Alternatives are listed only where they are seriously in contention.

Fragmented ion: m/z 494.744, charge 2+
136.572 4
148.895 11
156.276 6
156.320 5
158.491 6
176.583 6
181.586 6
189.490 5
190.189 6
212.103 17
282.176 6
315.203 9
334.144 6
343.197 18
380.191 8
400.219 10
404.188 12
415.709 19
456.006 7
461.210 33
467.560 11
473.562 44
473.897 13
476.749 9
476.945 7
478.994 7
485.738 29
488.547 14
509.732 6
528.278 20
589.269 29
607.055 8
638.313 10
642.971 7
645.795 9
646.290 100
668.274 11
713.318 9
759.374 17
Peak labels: {"y4": 404.188, "y5 +G": 461.210, "y7 +GA": 589.269, "y8 +G": 646.290, "y9 +L": 759.374, "y9++": 380.191, "y10++ +A": 415.709, "b4": 343.197, "b5 +G": 400.219, "b7 +GA": 528.278, "b3-H2O": 212.103, "a4": 315.203, "precursor-H2O++": 485.738}
Peptide candidates:
* ASALGGAGGGDR, 0.99
Modifications: none; Elemental formula: C38H65N15O16; Calculated monoisotopic mass: 987.4734 Da; Share of listed intensity explained: 57%; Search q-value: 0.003; Source protein: Biotin carboxyl carrier protein of putative acetyl-CoA/ propionyl-CoA carboxylase (accA, A0A060HPY2); Location: 91-102; Order taken from the database: A1-S2, G6-A7, G9-R12

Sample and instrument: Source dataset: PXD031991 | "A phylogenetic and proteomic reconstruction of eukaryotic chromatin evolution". Recorded for this sample: organism: Acanthamoeba castellanii; extract: acid-extracted histones. The sample was digested using trypsin. MS/MS on Orbitrap Fusion Lumos, fragmentation by CID.